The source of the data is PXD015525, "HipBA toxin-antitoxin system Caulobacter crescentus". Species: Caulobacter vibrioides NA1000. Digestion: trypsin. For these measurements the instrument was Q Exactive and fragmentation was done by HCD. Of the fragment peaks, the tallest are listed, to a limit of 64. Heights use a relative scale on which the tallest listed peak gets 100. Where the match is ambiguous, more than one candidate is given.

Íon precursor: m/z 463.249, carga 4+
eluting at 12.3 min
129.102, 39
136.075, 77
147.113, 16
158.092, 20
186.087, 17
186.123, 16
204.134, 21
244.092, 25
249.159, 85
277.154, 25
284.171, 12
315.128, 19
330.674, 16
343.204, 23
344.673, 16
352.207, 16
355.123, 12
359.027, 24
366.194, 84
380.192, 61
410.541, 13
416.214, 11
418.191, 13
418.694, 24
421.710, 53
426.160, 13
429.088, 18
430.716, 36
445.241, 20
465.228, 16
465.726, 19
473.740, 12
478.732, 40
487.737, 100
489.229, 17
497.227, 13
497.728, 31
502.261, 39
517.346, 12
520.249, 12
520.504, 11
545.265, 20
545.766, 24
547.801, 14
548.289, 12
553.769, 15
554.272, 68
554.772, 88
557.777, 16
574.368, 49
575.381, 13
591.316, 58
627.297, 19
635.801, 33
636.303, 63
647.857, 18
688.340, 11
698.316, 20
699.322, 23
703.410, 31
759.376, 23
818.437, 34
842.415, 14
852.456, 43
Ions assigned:
147.113	y1 +K
204.134	y2 +G
416.214	y4 +PD
852.456	y9
547.801	y12²⁺ +GGK
591.316	y13²⁺ +S
647.857	y14²⁺ +I
548.289	b12²⁺
129.102	y1-H2O
186.123	y2-H2O
Candidates:
* IQDGAAISGGKPGGPKPDGK - good, 90%
Monoisotopic mass: 1848.9694 Da | Matched intensity: 13% | Cleavages seen: 8 of 19 | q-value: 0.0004 | Species: Caulobacter vibrioides | Measured neutral mass: 1848.967 Da | Residues the ladder does not order: I1-A6, G9-K11, G13-K16, P17-D18